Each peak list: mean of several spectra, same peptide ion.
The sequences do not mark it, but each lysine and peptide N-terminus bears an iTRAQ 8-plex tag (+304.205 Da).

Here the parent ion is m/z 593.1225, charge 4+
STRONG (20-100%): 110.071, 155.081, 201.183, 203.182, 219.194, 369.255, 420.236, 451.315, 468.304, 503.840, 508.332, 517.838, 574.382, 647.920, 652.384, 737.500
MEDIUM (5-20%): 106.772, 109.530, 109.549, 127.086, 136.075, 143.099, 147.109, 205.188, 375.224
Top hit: KPTVIFVLGGPGSGK
Confidence in the match: high, 99%
Modifications: only the fixed ones; Explained intensity: 62%; Species: Arabidopsis thaliana
Peaks accounted for: 127.09 internal GP-CO | 155.08 internal GP | 369.26 b1++ | 375.22 y5++ | 451.32 y1 | 468.30 b3++ | 508.33 y2 | 517.84 b4++ | 574.38 b5++ | 647.92 b6++ | 652.38 y4 | 737.50 b1

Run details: The material is from Arabidopsis thaliana. Acquired with HCD fragmentation.